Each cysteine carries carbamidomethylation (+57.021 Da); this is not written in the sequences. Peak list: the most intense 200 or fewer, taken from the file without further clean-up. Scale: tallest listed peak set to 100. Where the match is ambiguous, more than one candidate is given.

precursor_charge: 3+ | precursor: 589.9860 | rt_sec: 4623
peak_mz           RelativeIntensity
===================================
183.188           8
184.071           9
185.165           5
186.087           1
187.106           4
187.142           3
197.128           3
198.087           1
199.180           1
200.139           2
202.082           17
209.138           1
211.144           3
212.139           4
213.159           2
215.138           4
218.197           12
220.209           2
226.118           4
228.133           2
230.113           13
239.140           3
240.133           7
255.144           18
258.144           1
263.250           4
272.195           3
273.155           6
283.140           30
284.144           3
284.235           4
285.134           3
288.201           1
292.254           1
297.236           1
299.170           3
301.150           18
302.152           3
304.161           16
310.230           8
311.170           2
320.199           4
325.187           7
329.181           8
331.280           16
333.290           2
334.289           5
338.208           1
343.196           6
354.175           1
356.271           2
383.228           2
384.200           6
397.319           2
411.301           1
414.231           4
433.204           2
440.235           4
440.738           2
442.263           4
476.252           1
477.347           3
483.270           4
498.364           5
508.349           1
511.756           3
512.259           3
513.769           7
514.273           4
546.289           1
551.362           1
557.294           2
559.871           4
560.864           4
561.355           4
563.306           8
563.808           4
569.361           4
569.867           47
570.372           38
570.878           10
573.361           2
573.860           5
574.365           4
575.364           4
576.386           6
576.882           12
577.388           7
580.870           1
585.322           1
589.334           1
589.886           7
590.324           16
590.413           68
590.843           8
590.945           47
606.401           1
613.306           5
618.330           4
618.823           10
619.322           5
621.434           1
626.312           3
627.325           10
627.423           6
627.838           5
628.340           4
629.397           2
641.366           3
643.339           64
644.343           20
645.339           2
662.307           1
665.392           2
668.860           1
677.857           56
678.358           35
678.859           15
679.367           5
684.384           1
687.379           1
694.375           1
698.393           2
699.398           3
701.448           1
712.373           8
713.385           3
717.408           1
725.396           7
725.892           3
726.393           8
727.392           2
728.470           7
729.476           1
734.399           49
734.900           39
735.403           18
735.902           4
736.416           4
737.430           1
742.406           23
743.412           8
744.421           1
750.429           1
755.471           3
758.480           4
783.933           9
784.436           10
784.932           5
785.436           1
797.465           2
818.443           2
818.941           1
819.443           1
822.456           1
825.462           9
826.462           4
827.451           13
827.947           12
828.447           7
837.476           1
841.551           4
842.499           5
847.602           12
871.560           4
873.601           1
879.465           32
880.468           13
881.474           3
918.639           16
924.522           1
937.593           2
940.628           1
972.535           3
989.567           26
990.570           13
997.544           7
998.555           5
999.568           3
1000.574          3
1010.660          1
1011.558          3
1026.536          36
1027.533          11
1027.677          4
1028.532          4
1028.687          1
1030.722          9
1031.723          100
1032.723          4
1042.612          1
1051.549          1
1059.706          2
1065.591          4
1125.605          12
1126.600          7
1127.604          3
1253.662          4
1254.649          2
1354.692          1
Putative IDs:
  [Carbamyl]-ASVITQVFHVPLEER (near certain)
Modifications: carbamylation on the N-terminus
Molecular formula: C79H126N22O24
Calculated monoisotopic mass: 1766.9315 Da
From protein: Vigilin (HDLBP, Q00341)
Location: 73-87
Taxon: Homo sapiens
What each peak is: b6 at 643.339; y11++ at 677.857; y12++ at 734.399; y12++ isotope at 734.900; b9 at 1026.536; y11++ isotope at 678.358; y7 at 879.465; b3-H2O at 283.140; b7 at 742.406; b6 isotope at 644.343; y12++ 2nd isotope at 735.403; b3 at 301.150; b2 at 202.082; y2 at 304.161; y11++ 2nd isotope at 678.859; internal TQ at 230.113; y14++ at 827.451; y7 isotope at 880.468; y14++ isotope at 827.947; b10 at 1125.605; b9 isotope at 1027.533; y10-NH3++ at 618.823; y13++ isotope at 784.436; y13++ at 783.933; b2-H2O at 184.071; internal TQV at 329.181; b7 isotope at 743.412; b10++ at 563.306; b10 isotope at 1126.600; internal ITQ-H2O at 325.187; y14++ 2nd isotope at 828.447; b9++ at 513.769; y12-H2O++ at 725.396; internal VFH at 384.200; a3 at 273.155; internal ITQ at 343.196; y10-NH3++ isotope at 619.322; internal VI-CO at 185.165; y13++ 2nd isotope at 784.932; internal VITQ at 442.263; internal SV at 187.106; b10++ isotope at 563.808; b9 2nd isotope at 1028.532; internal IT at 215.138; y12++ 3rd isotope at 735.902; y10-H2O++ at 618.330; y7++ at 440.235; b9++ isotope at 514.273; y10 at 1253.662; b4 at 414.231; internal VFHV at 483.270; y7 2nd isotope at 881.474; b6-NH3 at 626.312; internal IT-CO at 187.142; internal QVFH at 512.259; internal FH at 285.134; b10 2nd isotope at 1127.604; b3 isotope at 302.152; internal VP at 197.128; internal PL at 211.144; y12-H2O++ isotope at 725.892; b3-H2O isotope at 284.144; internal TQV-H2O at 311.170; y3 at 433.204; internal QV at 228.133; internal QV-CO at 200.139; internal VI at 213.159; y7++ isotope at 440.738; y14-H2O++ at 818.443; b7 2nd isotope at 744.421; y14-H2O++ 2nd isotope at 819.443; y13++ 3rd isotope at 785.436; internal TQVF at 476.252; y14-H2O++ isotope at 818.941; y4 at 546.289

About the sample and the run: This sample is of Homo sapiens origin. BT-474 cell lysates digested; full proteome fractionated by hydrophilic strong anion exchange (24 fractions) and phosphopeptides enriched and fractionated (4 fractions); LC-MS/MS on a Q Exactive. Sample details: strain: BT-474; material: cultured breast cancer cells; extract: full proteome, hydrophilic strong anion exchange fractionation; fraction: 9. Digestion of the proteins employed trypsin. Acquired with HCD fragmentation.